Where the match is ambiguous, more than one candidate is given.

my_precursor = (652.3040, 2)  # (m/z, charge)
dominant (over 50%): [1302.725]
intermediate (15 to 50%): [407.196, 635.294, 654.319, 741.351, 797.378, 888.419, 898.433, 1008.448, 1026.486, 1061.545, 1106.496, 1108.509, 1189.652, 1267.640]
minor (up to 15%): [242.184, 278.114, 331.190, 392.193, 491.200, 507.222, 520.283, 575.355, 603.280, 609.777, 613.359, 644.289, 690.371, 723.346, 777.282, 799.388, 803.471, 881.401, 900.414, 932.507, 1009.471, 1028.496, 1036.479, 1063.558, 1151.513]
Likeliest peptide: YNQTYNIMEK, 99%
Mods: none | Theoretical neutral mass: 1302.5914 Da | Error: +1.5 ppm | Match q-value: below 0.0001 | Neutral mass: 1302.593 Da | Residues whose order the peaks leave open: Y1-N2, Y5-N6, M8-K10
Peak assignments: 278.114 = b2, 407.196 = y3, 507.222 = b4, 520.283 = y4, 797.378 = y6, 881.401 = y7-NH3, 898.433 = y7, 1009.471 = y8-NH3, 1026.486 = y8
Apparently also in the isolation window: LKEELDSTVIR, 2+, precursor 651.87. Ions: 242.184 = b2, 575.355 = y5, 613.359 = b5, 932.507 = y8, 1061.545 = y9

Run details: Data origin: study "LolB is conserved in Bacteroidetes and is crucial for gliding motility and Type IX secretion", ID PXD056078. The material is from Flavobacterium johnsoniae. The peptides come from proteins digested with trypsin. The measurements were made on timsTOF Pro.